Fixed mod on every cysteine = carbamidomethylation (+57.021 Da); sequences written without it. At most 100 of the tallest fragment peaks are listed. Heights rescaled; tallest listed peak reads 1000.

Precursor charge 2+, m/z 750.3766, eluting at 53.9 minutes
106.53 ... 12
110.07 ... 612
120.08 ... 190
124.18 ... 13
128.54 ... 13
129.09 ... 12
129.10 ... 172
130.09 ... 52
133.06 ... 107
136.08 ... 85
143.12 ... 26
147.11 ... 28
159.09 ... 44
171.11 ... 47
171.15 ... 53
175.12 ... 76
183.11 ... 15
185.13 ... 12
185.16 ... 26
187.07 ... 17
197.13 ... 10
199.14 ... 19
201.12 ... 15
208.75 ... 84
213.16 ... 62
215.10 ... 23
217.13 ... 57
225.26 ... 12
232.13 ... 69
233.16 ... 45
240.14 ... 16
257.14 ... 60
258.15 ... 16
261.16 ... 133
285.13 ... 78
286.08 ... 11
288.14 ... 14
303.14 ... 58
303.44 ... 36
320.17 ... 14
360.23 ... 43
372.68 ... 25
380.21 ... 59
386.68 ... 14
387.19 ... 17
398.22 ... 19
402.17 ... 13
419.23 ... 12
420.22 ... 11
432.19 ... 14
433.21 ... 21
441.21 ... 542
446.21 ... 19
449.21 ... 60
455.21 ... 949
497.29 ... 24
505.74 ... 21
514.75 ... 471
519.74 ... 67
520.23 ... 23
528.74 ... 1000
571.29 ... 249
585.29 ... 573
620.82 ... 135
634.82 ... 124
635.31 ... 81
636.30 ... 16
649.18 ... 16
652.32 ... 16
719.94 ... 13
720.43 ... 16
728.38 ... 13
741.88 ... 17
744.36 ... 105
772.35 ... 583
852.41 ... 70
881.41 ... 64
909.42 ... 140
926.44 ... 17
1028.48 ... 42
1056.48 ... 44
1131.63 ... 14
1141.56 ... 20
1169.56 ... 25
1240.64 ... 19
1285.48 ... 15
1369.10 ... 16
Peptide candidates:
1. YREWHHFLVVN [99%]
Modified residues: none
Chemical formula: C72H98N20O16
Calculated mass: 1498.7470 Da
Error: -5.5 ppm
Share of listed intensity explained: 66%
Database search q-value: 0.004
Protein match: Phosphatidylethanolamine-binding protein 1 (PEBP1, A0ABI7Z938)
Location: 124-134
Species: Felis catus
Order not fixed by the main ion series: Y1-R2, W4-H5
Assigned peaks:
133.06: y1
232.13: y2
320.17: b2
449.21: b3
772.35: b5
386.68: b5++
909.42: b6
455.21: b6++
1056.48: b7
528.74: b7++
1169.56: b8
585.29: b8++
634.82: b9++
215.10: y2-NH3
303.14: b2-NH3
519.74: b7-H2O++
520.23: b7-NH3++
744.36: a5
1028.48: a7
171.15: internal VV-CO
185.16: internal LV-CO
199.14: internal VV
213.16: internal LV
233.16: internal FL-CO
257.14: internal HF-CO
261.16: internal FL
285.13: internal HF
360.23: internal FLV
497.29: internal HFLV
110.07: immonium H
120.08: immonium F
136.08: immonium Y
159.09: immonium W

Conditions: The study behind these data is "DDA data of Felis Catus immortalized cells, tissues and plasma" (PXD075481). The sample was sourced from Felis catus. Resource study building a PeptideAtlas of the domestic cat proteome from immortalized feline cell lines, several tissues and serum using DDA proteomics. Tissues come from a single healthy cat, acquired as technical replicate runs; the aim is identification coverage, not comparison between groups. Sample details: material: brain tissue; health: healthy. Protease for the digest: trypsin. For these measurements the instrument was Q Exactive HF and fragmentation was done by HCD.